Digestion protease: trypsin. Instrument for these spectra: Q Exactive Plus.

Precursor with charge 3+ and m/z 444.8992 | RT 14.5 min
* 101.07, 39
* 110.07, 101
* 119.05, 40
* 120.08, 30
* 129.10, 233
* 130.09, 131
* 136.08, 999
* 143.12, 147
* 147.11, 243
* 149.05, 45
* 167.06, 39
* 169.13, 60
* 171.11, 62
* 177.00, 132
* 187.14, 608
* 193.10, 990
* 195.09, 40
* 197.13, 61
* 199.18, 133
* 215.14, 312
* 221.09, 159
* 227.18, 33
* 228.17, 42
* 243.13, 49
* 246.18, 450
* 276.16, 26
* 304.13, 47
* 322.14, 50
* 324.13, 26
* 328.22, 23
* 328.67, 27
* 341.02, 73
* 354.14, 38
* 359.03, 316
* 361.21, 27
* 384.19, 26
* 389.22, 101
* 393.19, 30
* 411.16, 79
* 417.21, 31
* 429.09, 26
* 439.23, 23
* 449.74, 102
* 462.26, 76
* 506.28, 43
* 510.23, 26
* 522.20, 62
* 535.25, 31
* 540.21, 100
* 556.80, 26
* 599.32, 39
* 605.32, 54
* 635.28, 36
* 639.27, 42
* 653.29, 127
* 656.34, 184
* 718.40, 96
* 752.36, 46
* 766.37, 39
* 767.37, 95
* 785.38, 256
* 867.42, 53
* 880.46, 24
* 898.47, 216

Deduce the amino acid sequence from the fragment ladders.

Since the precursor at m/z 444.8992 has charge 3+, its neutral mass is 1331.676 Da.

y ions in order from the C-terminus, measured from water plus a proton (19.018):
y1 147.11: +128.09 = K
y2 246.18: +99.07 = V
y3 361.21: +115.03 = D
y4 462.26: +101.05 = T
y5 599.32: +137.06 = H
y6 656.34: +57.02 = G
y7 785.38: +129.04 = E
y8 898.47: +113.09 = L/I
From the last y ion to the whole peptide (MH+): 434.21 = an unresolved gap

b ladder, starting at 1.007 for a proton, read from the N-terminus:
b2 221.09: +220.08 = a mass that would fit G + Y
b3 322.14: +101.05 = T

b 322.14 plus y 898.47 differs from the neutral mass plus two protons by 113.08 = L/I

So far the sequence reads [220.08 Da]TLLEGHTDVK, with masses in place of the unread parts. Leu and Ile weigh the same, so both are written L.

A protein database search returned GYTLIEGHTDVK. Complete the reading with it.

GY weighs 220.085, for the gap of 220.08.
Total: 1331.672 Da calculated, 1331.676 Da from the precursor.

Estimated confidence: very high
Peak identities: 110.07 immonium H; 129.10 y1-H2O; 130.09 y1-NH3; 136.08 immonium Y; 147.11 y1; 187.14 int TL-CO; 193.10 a2; 195.09 int GH; 197.13 int TL-H2O; 199.18 int LI-CO; 215.14 int TL; 221.09 b2; 227.18 int LI; 228.17 y2-H2O; 243.13 int IE; 246.18 y2; 304.13 b3-H2O; 322.14 b3; 324.13 int EGH; 328.22 int TLI; 328.67 y6²⁺; 354.14 int HTD; 361.21 y3; 384.19 y7-H2O²⁺; 393.19 y7²⁺; 411.16 int GHTD; 417.21 b4-H2O; 439.23 parent-NH3³⁺; 449.74 y8²⁺; 462.26 y4; 506.28 y9²⁺; 535.25 b10-H2O²⁺; 556.80 y10²⁺; 599.32 y5; 656.34 y6; 767.37 y7-H2O; 785.38 y7; 880.46 y8-H2O; 898.47 y8